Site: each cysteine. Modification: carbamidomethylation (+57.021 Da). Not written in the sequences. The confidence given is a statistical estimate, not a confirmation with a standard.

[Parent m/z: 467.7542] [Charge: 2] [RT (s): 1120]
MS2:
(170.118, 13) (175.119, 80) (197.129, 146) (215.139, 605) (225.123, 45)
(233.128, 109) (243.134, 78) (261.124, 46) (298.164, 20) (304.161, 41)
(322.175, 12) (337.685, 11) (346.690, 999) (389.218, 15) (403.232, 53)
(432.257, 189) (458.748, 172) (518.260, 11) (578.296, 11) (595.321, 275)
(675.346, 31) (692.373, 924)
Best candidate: ELPYKER
Probability: 0.99
Other candidates: none
PTMs: none; Calculated monoisotopic mass: 933.4920 Da; Precursor mass error: +2.0 ppm; Cleavages seen: 6 of 6; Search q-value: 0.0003; Protein match: 5-methyltetrahydropteroyltriglutamate--homocysteine methyltransferase (metE, O67606); Protein positions: 410-416; Taxon: Aquifex aeolicus; Neutral mass: 933.494 Da; Residues whose order the peaks leave open: none
Annotation: [(175.119, "y1"), (304.161, "y2"), (432.257, "y3"), (595.321, "y4"), (298.164, "y4++"), (692.373, "y5"), (346.690, "y5++"), (403.232, "y6++"), (243.134, "b2"), (578.296, "y4-NH3"), (675.346, "y5-NH3"), (337.685, "y5-H2O++"), (225.123, "b2-H2O"), (322.175, "b3-H2O"), (215.139, "a2"), (458.748, "precursor-H2O++"), (233.128, "PY-CO internal"), (261.124, "PY internal"), (389.218, "PYK internal"), (518.260, "PYKE internal")]

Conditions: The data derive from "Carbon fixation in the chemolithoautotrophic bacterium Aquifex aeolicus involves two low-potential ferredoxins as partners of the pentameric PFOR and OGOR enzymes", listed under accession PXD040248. The sample was prepared from Aquifex aeolicus. Experimental condition: strain: VF5; material: cells; medium: SME mineral medium with H2/CO2 and thiosulfate; time: late exponential phase; extract: soluble fraction. Enzyme: trypsin. The mass spectrometer used was Q Exactive, with HCD as the fragmentation method.